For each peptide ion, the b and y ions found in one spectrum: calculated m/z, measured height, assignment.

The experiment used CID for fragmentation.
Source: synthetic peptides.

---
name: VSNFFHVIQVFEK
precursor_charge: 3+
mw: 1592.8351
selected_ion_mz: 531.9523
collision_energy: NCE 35
MZ: [187.108, 276.155, 301.151, 325.679, 366.677, 382.221, 416.211, 423.224, 431.755, 448.219, 472.753, 500.285, 522.292, 573.819, 586.317, 595.287, 647.353, 650.351, 659.851, 704.375, 724.372, 732.346, 747.891, 763.435, 831.415, 862.503, 944.499, 999.562, 1072.557, 1146.631, 1171.626]
I: [6, 1, 1, 1, 1, 1, 2, 1, 1, 3, 2, 3, 4, 14, 1, 1, 15, 4, 1, 87, 1, 1, 100, 4, 1, 2, 1, 1, 1, 1, 1]
ion: ["b2", "y2", "b3", "y5++", "b6++", "y6++", "b7++", "y3", "y7++", "b4", "b8++", "y8++", "y4", "y9++", "b10++", "b5", "y10++", "y5", "b11++", "y11++", "b12++", "b6", "y12++", "y6", "b7", "y7", "b8", "y8", "b9", "y9", "b10"]

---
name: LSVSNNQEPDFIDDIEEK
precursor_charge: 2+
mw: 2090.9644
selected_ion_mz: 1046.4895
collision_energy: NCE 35
MZ: [387.224, 405.198, 501.267, 518.282, 562.261, 610.788, 615.310, 633.309, 675.309, 739.338, 743.368, 748.336, 796.360, 853.381, 861.420, 872.411, 896.897, 946.431, 969.464, 989.947, 1008.488, 1084.491, 1123.515, 1220.568, 1231.559, 1344.643, 1349.611, 1459.670, 1477.669, 1574.697, 1591.712, 1687.781, 1705.755, 1792.787, 1816.824, 1891.856, 1945.866]
I: [5, 5, 1, 5, 1, 1, 2, 8, 1, 1, 4, 22, 2, 2, 10, 12, 5, 11, 1, 2, 11, 4, 3, 100, 3, 5, 22, 5, 3, 3, 5, 4, 2, 1, 2, 1, 1]
ion: ["b4", "y3", "b5", "y4", "y9++", "y10++", "b6", "y5", "y11++", "y12++", "b7", "y6", "y13++", "y14++", "y7", "b8", "y15++", "y16++", "b9", "y17++", "y8", "b10", "y9", "y10", "b11", "b12", "y11", "b13", "y12", "b14", "y13", "b15", "y14", "y15", "b16", "y16", "b17"]

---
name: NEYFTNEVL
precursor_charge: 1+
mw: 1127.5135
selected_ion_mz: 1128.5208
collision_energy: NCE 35
MZ: [360.213, 407.156, 474.256, 554.225, 575.304, 655.272, 722.372, 769.315, 885.435, 898.358, 997.426, 1014.478]
I: [1, 3, 3, 3, 5, 8, 8, 1, 14, 43, 100, 3]
ion: ["y3", "b3", "y4", "b4", "y5", "b5", "y6", "b6", "y7", "b7", "b8", "y8"]

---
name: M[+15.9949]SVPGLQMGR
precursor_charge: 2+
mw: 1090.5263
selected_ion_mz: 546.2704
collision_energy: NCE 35
MZ: [175.119, 232.140, 235.075, 331.176, 334.143, 363.181, 379.703, 429.237, 431.196, 488.217, 491.239, 601.301, 604.324, 661.345, 729.360, 758.398, 857.466, 860.400, 917.422, 944.498]
I: [1, 1, 16, 1, 48, 3, 3, 5, 2, 2, 5, 2, 1, 3, 1, 100, 3, 1, 2, 2]
ion: ["y1", "y2", "b2", "y6++", "b3", "y3", "y7++", "y8++", "b4", "b5", "y4", "b6", "y5", "y6", "b7", "y7", "y8", "b8", "b9", "y9"]

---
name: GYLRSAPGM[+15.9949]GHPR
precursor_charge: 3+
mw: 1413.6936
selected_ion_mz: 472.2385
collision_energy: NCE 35
MZ: [175.119, 205.119, 221.092, 233.630, 272.172, 289.158, 307.147, 324.677, 334.176, 373.203, 384.185, 401.714, 409.231, 419.703, 463.219, 466.252, 475.232, 490.277, 503.742, 541.270, 572.272, 577.309, 597.812, 613.287, 620.798, 648.346, 670.309, 679.343, 745.399, 767.362, 802.421, 838.399, 925.431, 949.456, 1006.477, 1081.532, 1143.536]
I: [8, 4, 6, 5, 46, 2, 11, 5, 1, 9, 72, 8, 13, 5, 63, 100, 1, 9, 3, 18, 33, 9, 67, 11, 8, 65, 15, 2, 2, 13, 15, 1, 1, 3, 2, 1, 1]
ion: ["y1", "y3++", "b2", "y4++", "y2", "b5++", "y5++", "b6++", "b3", "b7++", "y7++", "b8++", "y3", "y8++", "y9++", "y4", "b9++", "b4", "b10++", "y10++", "b11++", "b5", "y11++", "y5", "b12++", "b6", "y6", "y12++", "b7", "y7", "b8", "y8", "y9", "b9", "b10", "y10", "b11"]

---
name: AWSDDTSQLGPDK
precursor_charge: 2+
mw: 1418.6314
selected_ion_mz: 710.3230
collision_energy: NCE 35
MZ: [258.124, 262.140, 329.182, 345.156, 359.193, 416.214, 423.222, 460.183, 529.298, 538.249, 575.210, 581.765, 657.357, 674.804, 676.257, 744.389, 763.289, 845.436, 891.348, 960.463, 1004.432, 1061.453, 1075.490, 1158.506, 1162.522, 1273.533]
I: [27, 1, 1, 5, 12, 45, 1, 5, 23, 1, 12, 7, 10, 11, 10, 21, 3, 22, 11, 16, 27, 9, 18, 1, 100, 6]
ion: ["b2", "y2", "y6++", "b3", "y3", "y4", "y8++", "b4", "y5", "y10++", "b5", "y11++", "y6", "y12++", "b6", "y7", "b7", "y8", "b8", "y9", "b9", "b10", "y10", "b11", "y11", "b12"]